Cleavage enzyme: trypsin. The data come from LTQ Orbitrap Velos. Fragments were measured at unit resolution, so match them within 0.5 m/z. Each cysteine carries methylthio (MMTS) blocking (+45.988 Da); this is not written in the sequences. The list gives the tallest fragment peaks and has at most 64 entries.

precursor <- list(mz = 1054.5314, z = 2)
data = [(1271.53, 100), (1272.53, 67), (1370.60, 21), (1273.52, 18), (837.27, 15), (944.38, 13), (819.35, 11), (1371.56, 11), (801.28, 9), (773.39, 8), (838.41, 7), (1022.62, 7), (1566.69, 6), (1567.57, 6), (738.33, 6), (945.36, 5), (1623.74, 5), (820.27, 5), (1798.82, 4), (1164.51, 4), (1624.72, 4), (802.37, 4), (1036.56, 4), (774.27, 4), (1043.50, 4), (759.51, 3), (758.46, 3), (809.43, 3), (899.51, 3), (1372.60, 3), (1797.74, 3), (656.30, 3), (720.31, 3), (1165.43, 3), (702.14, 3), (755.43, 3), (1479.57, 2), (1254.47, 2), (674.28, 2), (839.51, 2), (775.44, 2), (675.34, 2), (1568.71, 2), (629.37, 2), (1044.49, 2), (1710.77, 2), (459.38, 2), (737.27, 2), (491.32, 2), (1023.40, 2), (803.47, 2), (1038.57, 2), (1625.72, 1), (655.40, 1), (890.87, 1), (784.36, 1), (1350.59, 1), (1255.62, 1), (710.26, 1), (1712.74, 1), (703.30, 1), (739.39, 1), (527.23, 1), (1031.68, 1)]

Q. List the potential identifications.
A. YM[+15.9949]SSGPVVPMVWEGLNVVK (firm)

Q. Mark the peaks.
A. 758.46 = y7, 944.38 = y8, 1043.50 = y9, 1271.53 = y11, 1370.60 = y12, 1566.69 = y14, 1623.74 = y15, 1797.74 = y17, 899.51 = y17^2, 738.33 = b7, 837.27 = b8, 1164.51 = b11, 1479.57 = b13, 1254.47 = y11-NH3, 720.31 = b7-H2O, 819.35 = b8-H2O, 739.39 = b7+i, 838.41 = b8+i, 945.36 = y8+i, 1044.49 = y9+i, 1165.43 = b11+i, 1255.62 = y11-NH3+i, 1272.53 = y11+i, 1371.56 = y12+i, 1567.57 = y14+i, 1624.72 = y15+i, 1798.82 = y17+i